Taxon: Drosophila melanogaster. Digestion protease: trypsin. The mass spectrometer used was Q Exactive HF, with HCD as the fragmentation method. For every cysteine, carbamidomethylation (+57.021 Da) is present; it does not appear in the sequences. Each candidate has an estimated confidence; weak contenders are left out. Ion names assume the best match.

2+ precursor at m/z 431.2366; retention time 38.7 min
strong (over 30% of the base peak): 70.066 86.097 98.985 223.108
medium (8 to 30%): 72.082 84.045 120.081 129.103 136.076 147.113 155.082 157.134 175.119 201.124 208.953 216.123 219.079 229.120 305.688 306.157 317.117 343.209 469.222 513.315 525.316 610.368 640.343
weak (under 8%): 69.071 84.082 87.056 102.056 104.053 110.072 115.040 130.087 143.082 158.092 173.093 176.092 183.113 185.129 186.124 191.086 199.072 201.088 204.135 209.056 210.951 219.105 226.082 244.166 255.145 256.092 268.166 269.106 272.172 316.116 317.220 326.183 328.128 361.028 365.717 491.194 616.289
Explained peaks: 84.082 immonium K-NH3, 86.097 immonium L/I, 104.053 immonium M, 110.072 immonium H, 129.103 y1-H2O, 130.087 y1-NH3, 136.076 immonium Y, 147.113 y1, 186.124 y2-H2O, 204.135 y2, 269.106 b2, 317.220 y3, 365.717 y6++
Candidates, best first:
1. MHLYLGK	likely
2. SYPGIPAR picked at isotope +1	long shot
Another sequence also explains some of the peaks.
Precursor neutral mass: 860.459 Da